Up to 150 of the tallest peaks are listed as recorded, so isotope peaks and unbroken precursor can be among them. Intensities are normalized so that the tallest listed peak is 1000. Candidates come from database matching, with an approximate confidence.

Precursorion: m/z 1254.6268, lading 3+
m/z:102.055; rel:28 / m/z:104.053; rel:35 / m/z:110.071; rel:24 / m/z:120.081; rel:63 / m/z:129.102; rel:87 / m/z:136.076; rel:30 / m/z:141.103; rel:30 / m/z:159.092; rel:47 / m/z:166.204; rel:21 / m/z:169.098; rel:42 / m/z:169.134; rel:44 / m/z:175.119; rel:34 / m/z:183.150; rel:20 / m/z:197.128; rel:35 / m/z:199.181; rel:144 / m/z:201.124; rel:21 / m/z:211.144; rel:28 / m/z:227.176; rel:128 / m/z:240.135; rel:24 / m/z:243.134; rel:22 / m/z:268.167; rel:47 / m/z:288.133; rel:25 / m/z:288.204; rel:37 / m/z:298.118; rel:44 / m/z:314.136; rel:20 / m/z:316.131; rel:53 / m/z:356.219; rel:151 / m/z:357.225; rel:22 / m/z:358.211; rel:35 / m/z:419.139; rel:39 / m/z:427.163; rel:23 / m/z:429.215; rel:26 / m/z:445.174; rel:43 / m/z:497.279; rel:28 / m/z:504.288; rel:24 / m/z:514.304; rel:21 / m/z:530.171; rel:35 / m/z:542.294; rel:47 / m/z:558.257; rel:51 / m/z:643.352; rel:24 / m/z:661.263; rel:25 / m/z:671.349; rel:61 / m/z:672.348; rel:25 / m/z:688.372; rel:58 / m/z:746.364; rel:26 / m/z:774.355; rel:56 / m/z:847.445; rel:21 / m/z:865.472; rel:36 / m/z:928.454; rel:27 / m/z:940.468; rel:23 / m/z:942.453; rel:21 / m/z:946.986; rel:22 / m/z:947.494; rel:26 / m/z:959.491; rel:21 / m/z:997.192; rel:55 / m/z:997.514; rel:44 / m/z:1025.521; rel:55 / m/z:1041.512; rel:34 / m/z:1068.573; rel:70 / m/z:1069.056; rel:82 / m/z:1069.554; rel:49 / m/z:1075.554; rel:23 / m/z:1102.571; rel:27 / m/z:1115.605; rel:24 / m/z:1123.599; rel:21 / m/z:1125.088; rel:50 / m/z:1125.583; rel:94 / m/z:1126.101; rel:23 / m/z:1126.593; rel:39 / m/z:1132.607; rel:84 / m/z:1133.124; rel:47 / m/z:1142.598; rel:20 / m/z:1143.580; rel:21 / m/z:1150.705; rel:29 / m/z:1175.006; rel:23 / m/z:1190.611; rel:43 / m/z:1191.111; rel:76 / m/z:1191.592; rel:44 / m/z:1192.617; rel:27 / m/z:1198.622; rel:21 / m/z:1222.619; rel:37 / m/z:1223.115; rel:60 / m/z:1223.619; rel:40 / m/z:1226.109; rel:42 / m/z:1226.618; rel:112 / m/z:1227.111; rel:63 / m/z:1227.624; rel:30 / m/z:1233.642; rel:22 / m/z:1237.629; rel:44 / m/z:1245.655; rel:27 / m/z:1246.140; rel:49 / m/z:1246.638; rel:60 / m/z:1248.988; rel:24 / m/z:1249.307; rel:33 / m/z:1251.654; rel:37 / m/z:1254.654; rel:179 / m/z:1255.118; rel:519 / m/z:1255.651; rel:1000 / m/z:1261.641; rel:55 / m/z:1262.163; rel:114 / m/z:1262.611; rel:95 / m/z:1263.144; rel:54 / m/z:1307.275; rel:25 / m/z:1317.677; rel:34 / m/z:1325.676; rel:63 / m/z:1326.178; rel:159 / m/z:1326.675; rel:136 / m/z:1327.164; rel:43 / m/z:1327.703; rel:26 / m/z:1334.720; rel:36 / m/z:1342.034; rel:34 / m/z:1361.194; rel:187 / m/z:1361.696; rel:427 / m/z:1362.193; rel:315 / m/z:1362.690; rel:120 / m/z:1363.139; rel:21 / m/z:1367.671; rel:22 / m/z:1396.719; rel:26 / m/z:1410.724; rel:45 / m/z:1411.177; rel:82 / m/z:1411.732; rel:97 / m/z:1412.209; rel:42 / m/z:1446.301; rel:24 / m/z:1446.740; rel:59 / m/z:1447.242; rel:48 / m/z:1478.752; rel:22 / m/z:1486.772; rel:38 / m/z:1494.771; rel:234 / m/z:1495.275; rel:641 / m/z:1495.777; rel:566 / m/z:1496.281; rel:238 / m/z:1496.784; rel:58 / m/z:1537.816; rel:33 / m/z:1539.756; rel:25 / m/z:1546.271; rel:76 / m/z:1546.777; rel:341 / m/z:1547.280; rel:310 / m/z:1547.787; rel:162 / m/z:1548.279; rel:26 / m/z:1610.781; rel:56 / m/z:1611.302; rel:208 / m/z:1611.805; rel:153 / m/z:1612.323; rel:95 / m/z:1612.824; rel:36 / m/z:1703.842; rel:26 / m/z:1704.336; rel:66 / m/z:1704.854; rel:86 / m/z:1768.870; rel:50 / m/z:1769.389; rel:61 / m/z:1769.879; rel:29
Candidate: IIEWECPAVAQAAMISGVAQSPIRDMEAYTLELR, high
Modifications: none
Error: -1.1 ppm
Intensity explained: 45%
Backbone bonds with an ion: 19 of 33
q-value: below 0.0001
From protein: Malate dehydrogenase (Oxaloacetate-decarboxylating) (NADP(+)) (Amuc_2106, B2UPN7)
Protein's organism: Akkermansia muciniphila
Neutral mass: 3760.859 Da
Order not fixed by the main ion series: P7-A8, Q11-A12, I15-V18, A19-Q20, S21-I23, M26-E27, A28-E32
Ions assigned: 102.055: imm E, 104.053: imm M, 136.076: imm Y, 159.092: imm W, 175.119: y1, 199.181: a2, 227.176: b2, 268.167: internal-PAV, 288.204: y2, 356.219: b3, 357.225: b3 isotope, 419.139: internal-WEC, 427.163: internal-EWE-H2O, 429.215: internal-IEW, 445.174: internal-EWE, 514.304: a4, 542.294: b4, 558.257: internal-IEWE, 643.352: a5, 671.349: b5, 672.348: b5 isotope, 774.355: b6, 847.445: y14++, 865.472: y7, 942.453: b8, 946.986: y16++, 947.494: y16++ isotope, 1041.512: b9, 1125.088: y20++, 1125.583: y9, 1126.593: y9 isotope, 1190.611: y21++, 1191.111: y21++ isotope, 1222.619: b11-H2O, 1223.619: b11-H2O isotope, 1226.109: y22++, 1226.618: y22++ isotope, 1227.111: y22++ 2nd isotope, 1261.641: b24++, 1325.676: y24++, 1326.178: y24++ isotope, 1326.675: y24++ 2nd isotope, 1361.194: y25++, 1361.696: y25++ isotope, 1362.193: y25++ 2nd isotope, 1362.690: y25++ 3rd isotope, 1396.719: y11, 1410.724: y26++, 1494.771: y28++, 1495.275: y28++ isotope, 1495.777: y28++ 2nd isotope, 1496.281: y28++ 3rd isotope, 1546.271: y29++, 1610.781: y30++, 1703.842: y31++, 1704.336: y31++ isotope

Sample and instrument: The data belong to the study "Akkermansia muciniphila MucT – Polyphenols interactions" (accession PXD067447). The biological material was derived from Akkermansia muciniphila ATCC BAA-835. Conditions of this sample: strain: MucT (ATCC BAA-835); material: cells; medium: basal medium; treatment: vehicle control; time: 21 h. Peptides were produced with trypsin as the protease. Which instrument and fragmentation? Orbitrap Exploris 480 and HCD.